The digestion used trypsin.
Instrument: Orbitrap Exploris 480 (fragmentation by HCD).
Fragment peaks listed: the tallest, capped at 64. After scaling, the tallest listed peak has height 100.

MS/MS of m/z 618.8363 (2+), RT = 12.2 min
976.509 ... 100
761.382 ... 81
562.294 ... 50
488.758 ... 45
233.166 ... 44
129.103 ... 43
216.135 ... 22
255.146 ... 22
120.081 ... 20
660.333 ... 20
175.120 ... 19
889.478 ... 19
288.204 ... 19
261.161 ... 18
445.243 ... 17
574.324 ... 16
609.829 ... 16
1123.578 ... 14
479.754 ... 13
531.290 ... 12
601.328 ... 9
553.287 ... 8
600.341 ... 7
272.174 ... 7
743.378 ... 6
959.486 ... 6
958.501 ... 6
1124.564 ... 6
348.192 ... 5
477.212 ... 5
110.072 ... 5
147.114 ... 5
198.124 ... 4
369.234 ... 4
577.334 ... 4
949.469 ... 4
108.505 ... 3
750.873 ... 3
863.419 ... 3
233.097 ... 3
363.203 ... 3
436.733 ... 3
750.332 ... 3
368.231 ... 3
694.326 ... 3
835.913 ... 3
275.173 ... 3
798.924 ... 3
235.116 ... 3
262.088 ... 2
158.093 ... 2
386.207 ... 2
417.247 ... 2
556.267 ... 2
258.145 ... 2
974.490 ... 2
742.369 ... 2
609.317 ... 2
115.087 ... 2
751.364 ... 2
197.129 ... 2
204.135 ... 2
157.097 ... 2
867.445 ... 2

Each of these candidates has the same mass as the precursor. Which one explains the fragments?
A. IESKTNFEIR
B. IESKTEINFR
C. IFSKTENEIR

Answer: C
Number of matched b and y ions: 6 for A, 3 for B and 16 for C.

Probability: 0.99
Fragment ions:
ion	m/z
Imm-F	120.081
y(1)-NH3	158.093
y(1)	175.120
int(SK-H2O)	198.124
int(SK)	216.135
a(2)	233.166
b(2)	261.161
y(2)	288.204
b(3)	348.192
int(FSK)	363.203
y(3)	417.247
y(7)-NH3^2	436.733
y(7)^2	445.243
y(8)-H2O^2	479.754
y(8)^2	488.758
y(4)	531.290
y(9)-H2O^2	553.287
y(9)^2	562.294
b(5)	577.334
p-H2O^2	609.829
y(5)	660.333
y(6)	761.382
y(7)	889.478
b(8)	949.469
y(8)-H2O	958.501
y(8)-NH3	959.486
y(8)	976.509
y(9)	1123.578